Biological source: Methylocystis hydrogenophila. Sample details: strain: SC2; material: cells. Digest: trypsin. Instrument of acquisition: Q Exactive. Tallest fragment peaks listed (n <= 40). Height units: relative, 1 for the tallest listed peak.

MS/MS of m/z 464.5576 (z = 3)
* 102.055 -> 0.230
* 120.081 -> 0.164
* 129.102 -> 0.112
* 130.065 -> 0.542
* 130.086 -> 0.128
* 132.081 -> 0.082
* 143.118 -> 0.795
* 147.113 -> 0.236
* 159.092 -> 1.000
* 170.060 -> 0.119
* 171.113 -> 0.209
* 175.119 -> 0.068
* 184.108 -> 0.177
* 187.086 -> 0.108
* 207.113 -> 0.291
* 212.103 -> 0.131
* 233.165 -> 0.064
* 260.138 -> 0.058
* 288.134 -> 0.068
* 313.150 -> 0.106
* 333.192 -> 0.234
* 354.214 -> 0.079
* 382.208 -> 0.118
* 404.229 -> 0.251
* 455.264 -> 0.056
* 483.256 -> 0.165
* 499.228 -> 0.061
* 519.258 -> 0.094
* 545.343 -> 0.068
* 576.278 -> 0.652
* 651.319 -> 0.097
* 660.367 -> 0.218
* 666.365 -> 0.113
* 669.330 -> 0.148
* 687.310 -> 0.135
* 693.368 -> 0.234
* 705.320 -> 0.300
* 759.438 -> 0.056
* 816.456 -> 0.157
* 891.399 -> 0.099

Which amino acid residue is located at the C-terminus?
K, lysine.

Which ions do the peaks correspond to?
{"147.113": "y1 +K", "333.192": "y2 +W", "404.229": "y3 +A", "519.258": "y4 +D", "576.278": "y5 +G", "705.320": "y6 +E", "891.399": "y7 +W", "171.113": "b2 +GL", "129.102": "y1-18", "130.086": "y1-17", "687.310": "y6-18", "382.208": "b5-18", "483.256": "b6-18", "669.330": "b7-18", "143.118": "a2", "260.138": "internal TW-28", "288.134": "internal TW", "102.055": "immonium E", "159.092": "immonium W"}

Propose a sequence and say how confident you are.
GLGTATWEGDAWK, probability 99%

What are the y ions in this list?
y1, y2, y3, y4, y5, y6 and y7.

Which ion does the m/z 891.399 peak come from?
Ion: y7. m/z: 891.399. Corresponds to the last 7 residues (WEGDAWK), charge 1+.

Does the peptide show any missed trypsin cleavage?
None.

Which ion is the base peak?
The signal at m/z 159.092 is annotated immonium W: the immonium ion of tryptophan.